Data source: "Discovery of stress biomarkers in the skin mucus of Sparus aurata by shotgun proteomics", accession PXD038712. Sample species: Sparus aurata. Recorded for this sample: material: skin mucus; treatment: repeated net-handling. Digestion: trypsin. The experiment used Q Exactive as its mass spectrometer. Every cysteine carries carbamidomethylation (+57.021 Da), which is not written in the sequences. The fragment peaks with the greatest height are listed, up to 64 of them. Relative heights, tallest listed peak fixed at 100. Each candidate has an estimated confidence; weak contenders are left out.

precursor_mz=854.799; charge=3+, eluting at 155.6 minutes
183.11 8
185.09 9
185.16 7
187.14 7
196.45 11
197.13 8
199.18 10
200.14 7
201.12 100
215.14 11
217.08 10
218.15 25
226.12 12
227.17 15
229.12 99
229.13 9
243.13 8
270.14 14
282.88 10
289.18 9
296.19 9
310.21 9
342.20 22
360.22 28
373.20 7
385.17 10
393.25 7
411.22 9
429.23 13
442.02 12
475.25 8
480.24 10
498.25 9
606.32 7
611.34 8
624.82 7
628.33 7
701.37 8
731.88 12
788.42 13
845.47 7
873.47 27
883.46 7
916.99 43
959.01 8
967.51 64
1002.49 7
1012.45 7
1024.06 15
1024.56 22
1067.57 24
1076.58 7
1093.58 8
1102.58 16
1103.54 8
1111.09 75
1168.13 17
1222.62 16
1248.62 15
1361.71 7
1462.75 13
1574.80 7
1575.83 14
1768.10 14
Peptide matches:
1) DLISSLTSGLLTIGDRFGGALDAAAK (99%)
Modifications: none; Explained intensity: 72%; Cleavages seen: 16 of 25; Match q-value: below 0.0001; Protein: ATP-citrate synthase (ACLY, A0A671Y249); Residues: 940-965; Species: Sparus aurata; Order not fixed by the main ion series: D1-L2, G9-L10, G14-D15, R16-L21, A25-K26
Peak labels: 187.14 = int. LT-CO | 197.13 = int. LT-H2O | 199.18 = int. LI-CO | 200.14 = y2-H2O | 201.12 = a2 | 215.14 = int. LT | 218.15 = y2 | 227.17 = int. LI | 229.12 = b2 | 289.18 = y3 | 342.20 = b3 | 360.22 = y4 | 411.22 = b4-H2O | 429.23 = b4 | 475.25 = y5 | 498.25 = b5-H2O | 611.34 = b6-H2O | 624.82 = y13++ | 731.88 = y15++ | 788.42 = y16++ | 873.47 = y18++ | 916.99 = y19++ | 967.51 = y20++ | 1024.06 = y21++ | 1024.56 = y21++ iso1 | 1067.57 = y22++ | 1076.58 = y11 | 1102.58 = y23-NH3++ | 1111.09 = y23++ | 1248.62 = y13 | 1361.71 = y14 | 1462.75 = y15 | 1575.83 = y16